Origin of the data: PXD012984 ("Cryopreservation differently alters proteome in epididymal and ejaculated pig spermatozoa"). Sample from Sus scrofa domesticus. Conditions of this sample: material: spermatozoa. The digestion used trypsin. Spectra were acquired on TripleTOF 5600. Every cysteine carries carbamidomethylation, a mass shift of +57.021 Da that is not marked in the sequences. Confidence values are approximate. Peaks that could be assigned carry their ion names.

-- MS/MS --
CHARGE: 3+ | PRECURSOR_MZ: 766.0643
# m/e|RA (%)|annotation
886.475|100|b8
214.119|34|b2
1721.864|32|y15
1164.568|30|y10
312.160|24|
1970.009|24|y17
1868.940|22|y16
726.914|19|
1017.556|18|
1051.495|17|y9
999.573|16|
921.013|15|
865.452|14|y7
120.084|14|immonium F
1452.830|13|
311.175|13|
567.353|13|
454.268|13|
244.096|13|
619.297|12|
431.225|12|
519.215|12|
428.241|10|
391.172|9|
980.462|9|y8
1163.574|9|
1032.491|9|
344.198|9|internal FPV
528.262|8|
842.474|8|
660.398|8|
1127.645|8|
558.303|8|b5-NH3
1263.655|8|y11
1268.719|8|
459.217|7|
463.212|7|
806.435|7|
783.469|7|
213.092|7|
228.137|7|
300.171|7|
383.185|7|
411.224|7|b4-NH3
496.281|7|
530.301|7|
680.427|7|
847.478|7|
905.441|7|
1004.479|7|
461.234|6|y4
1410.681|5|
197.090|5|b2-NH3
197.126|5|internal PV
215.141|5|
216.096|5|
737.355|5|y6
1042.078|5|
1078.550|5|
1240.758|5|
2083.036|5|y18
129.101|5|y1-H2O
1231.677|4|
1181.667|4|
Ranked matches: {"VNITFPVDFVIADKFEENAK": 0.99}
Mass error: -3.3 ppm
Explained intensity: 47%
Protein match: Phosphoglycerate kinase 2 (PGK2, Q6RI85)
Position in protein: 278-297
Species: Sus scrofa
Precursor neutral mass: 2295.171 Da